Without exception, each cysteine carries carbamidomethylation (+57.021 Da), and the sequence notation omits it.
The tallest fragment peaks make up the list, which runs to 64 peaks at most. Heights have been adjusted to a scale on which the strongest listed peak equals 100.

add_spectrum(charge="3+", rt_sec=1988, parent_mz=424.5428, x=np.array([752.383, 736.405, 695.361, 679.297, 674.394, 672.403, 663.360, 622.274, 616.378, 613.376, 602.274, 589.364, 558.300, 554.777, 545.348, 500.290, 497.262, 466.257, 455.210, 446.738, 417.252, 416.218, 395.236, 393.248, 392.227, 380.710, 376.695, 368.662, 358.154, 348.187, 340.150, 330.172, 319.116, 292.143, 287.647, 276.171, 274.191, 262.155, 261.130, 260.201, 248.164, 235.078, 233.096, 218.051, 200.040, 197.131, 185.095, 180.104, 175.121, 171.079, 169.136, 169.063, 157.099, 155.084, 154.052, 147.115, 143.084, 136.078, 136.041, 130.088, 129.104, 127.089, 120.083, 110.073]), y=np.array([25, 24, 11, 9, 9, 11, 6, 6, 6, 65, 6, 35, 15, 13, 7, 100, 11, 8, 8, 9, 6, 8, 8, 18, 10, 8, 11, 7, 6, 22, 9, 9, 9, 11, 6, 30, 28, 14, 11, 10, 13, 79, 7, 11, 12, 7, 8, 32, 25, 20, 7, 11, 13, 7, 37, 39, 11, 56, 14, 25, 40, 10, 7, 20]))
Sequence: YDTSMEKLER
Probability: 0.90
Competing matches: none
Modified residues: none
Explained intensity: 12%
Residues the ladder does not order: S4-M5, L8-E9
Ion assignments:
136.078	imm. Y
175.121	y1
417.252	y3
446.738	y7++
497.262	y8++
545.348	y4
554.777	y9++
674.394	y5

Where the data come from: The sample: material: bacterial cells; medium: meat simulation medium; time: exponential growth phase. Digestion of the proteins employed trypsin. The measurements used Q Exactive HF-X as the mass spectrometer and HCD for fragmentation.